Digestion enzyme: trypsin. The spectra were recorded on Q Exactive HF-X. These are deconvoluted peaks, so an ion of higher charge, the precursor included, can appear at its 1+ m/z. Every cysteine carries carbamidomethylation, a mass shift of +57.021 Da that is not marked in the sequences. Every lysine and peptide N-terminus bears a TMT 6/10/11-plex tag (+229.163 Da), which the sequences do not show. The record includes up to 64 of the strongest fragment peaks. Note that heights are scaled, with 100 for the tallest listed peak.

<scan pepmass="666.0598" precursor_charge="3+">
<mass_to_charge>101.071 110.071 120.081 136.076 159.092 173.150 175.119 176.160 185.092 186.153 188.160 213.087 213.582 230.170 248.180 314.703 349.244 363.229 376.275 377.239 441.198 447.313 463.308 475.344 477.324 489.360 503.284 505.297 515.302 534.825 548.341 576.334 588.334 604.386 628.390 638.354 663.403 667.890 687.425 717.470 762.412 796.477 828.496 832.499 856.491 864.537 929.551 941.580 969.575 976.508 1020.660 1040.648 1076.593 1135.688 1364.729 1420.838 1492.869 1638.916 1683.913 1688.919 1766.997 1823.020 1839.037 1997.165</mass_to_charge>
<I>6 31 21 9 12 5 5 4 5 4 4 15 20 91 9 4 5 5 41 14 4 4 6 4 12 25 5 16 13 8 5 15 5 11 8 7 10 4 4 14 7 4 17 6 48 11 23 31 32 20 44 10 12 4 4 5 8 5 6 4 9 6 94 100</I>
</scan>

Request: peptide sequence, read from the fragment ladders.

For precursor m/z 666.0598 and charge 3+: neutral mass 1995.158 Da.

In the y series, reading runs from the C-terminus and begins at water plus a proton (19.018):
y1 376.275: +357.257 = K(+229.16)
y2 477.324: +101.049 = T
y3 663.403: +186.079 = W
y4 1020.660: +357.257 = K(+229.16)
y5 1135.688: +115.028 = D
y7 1420.838: +285.150 = a gap that may be E + R, or V + W (this step gives no order)
From the final y ion to the whole peptide (MH+): 575.33 = an open gap

Take a proton (1.007) as the start and read the b series from the N-terminus:
b1 377.239: +376.232 = F with the terminal +229.16
b2 505.297: +128.058 = Q
b3 576.334: +71.037 = A
b4 762.412: +186.078 = W
b6 976.508: +214.096 = a gap that may be D + V (this step gives no order)

Across the two ladders, b 762.412 to the complement of y 1135.688: 99.07 = V

The peptide that matches is FQAWVDKWTK, with a calculated mass of 1995.155 Da.

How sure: confident
Peaks accounted for:
imm Q 101.071
imm F 120.081
imm W 159.092
tag ion 230.170
a1 349.244
y1 376.275
b1 377.239
y2 477.324
b2 505.297
a3 548.341
b3 576.334
y3 663.403
b4 762.412
b6 976.508
y4 1020.660
y5 1135.688
y7 1420.838